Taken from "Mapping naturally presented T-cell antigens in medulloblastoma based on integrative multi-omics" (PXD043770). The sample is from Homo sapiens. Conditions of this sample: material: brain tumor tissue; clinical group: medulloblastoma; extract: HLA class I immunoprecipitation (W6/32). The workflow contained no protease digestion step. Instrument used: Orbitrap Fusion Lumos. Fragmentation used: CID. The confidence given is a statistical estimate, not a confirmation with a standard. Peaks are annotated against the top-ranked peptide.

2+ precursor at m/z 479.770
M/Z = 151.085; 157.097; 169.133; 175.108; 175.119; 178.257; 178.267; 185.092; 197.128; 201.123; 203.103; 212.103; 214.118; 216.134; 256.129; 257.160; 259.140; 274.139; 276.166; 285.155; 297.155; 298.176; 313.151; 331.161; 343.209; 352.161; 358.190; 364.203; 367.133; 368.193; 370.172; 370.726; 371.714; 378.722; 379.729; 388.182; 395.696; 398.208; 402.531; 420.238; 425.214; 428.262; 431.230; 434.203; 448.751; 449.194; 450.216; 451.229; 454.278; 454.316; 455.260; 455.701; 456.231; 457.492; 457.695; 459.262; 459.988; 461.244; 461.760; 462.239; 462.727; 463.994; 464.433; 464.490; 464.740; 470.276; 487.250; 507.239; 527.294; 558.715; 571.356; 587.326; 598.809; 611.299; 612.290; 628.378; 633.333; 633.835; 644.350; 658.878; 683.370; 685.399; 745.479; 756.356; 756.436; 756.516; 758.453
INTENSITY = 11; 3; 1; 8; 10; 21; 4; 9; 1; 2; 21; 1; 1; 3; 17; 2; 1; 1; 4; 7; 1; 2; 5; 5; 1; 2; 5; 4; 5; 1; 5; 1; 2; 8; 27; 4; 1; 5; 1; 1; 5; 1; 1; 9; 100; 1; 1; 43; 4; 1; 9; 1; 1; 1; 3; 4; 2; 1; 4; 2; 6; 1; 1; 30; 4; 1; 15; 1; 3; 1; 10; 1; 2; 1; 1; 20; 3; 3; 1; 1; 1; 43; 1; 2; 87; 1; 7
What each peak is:
175.119,y1+ +R
276.166,y2+ +T
571.356,y5+ +VPV
628.378,y6+ +G
685.399,y7+ +G
756.436,y8+ +A
378.722,y8++
203.103,b2+ +TT
274.139,b3+ +A
331.161,b4+ +G
388.182,b5+ +G
487.250,b6+ +V
683.370,b8+ +PV
259.140,y2-NH3+
454.278,y4-H2O+
455.260,y4-NH3+
420.238,y9-H2O++
185.092,b2-H2O+
256.129,b3-H2O+
313.151,b4-H2O+
370.172,b5-H2O+
175.108,a2+
157.097,internal-GV
169.133,internal-VP-CO
197.128,internal-VP
201.123,internal-VT
214.118,internal-GGV
285.155,internal-AGGV
298.176,internal-PVT
Candidate peptides:
* TTAGGVPVTR [very strong]
Modifications: none
Cleavages seen: 7 of 9
Protein's organism: Homo sapiens
Measured neutral mass: 957.525 Da
Order not fixed by the main ion series: P7-V8